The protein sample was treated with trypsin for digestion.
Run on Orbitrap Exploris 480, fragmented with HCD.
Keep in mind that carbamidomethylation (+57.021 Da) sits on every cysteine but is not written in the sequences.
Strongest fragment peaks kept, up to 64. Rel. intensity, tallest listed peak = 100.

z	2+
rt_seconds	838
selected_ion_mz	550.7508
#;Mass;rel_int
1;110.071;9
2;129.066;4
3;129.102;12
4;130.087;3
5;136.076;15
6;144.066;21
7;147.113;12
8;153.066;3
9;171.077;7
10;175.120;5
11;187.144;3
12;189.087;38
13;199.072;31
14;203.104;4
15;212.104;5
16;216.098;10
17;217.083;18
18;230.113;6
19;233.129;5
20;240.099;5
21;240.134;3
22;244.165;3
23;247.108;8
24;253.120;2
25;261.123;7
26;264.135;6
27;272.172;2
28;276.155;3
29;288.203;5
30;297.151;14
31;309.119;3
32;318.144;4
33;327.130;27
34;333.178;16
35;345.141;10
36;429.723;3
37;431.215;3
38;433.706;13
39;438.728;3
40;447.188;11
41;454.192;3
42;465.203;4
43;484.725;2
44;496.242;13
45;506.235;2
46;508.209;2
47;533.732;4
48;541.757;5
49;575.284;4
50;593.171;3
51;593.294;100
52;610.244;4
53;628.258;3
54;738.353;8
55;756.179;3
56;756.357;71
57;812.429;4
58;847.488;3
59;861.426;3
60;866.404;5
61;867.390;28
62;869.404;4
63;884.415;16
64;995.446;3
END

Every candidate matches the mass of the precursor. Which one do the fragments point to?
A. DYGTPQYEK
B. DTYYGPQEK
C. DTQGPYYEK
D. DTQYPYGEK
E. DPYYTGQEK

D - DTQYPYGEK.

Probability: 0.99
Labelled peaks: y1-H2O (129.102); y1-NH3 (130.087); Y immonium (136.076); y1 (147.113); a2 (189.087); b2-H2O (199.072); int(TQ-H2O) (212.104); b2 (217.083); int(TQ) (230.113); int(YP-CO) (233.129); int(YP) (261.123); y2 (276.155); y5^2 (297.151); int(PYG) (318.144); b3-H2O (327.130); y3 (333.178); b3 (345.141); y7-H2O^2 (433.706); int(PYGE) (447.188); y8-NH3^2 (484.725); y4 (496.242); b4 (508.209); y5-H2O (575.284); y5 (593.294); y6-H2O (738.353); y6 (756.357); y7-H2O (866.404); y7-NH3 (867.390); y7 (884.415)